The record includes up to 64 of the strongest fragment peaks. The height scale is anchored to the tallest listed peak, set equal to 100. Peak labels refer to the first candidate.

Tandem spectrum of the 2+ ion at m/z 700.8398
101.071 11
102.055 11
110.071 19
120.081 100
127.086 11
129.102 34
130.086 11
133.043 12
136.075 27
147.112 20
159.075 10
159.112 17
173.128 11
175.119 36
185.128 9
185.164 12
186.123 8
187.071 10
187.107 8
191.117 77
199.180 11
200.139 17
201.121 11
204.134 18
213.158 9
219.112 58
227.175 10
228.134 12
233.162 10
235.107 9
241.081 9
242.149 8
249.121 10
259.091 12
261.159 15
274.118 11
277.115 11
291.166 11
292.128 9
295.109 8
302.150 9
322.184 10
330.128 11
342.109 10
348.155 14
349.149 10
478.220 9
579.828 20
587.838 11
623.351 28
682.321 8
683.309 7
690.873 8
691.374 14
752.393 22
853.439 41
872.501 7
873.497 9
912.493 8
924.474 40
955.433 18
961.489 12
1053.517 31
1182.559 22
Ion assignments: y1 at 175.119, y2 at 322.184, y5 at 623.351, y6 at 752.393, y7 at 853.439, y8 at 924.474, y9 at 1053.517, y10 at 1182.559, b2 at 219.112, b3 at 348.155, a2 at 191.117, internal-LF-CO at 233.162, internal-EE-H2O at 241.081, internal-FE-CO at 249.121, internal-EE at 259.091, internal-LF at 261.159, internal-FE at 277.115, internal-EEA at 330.128, Imm-E at 102.055, Imm-F at 120.081
Best match: AFEEATESTLFR
ID confidence: high, 99%
Elemental formula: C62H93N15O22
Calculated monoisotopic mass: 1399.6620 Da
Error: +2.2 ppm
Matched intensity: 52%
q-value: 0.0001
Observed mass: 1399.665 Da
Stretches of unproven order: A1-F2, S8-L10

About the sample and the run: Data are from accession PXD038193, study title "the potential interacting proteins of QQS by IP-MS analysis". The sample originates from Arabidopsis thaliana. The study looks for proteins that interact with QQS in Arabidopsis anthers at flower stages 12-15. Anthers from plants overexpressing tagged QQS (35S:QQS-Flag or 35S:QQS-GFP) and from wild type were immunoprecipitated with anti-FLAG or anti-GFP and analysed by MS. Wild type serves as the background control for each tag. Sample conditions: material: anthers; time: flower stage 12-15; genotype: QQS overexpression (35S:QQS-Flag); extract: anti-FLAG immunoprecipitation. For digestion, trypsin was used. Instrument: LTQ (fragmentation by HCD).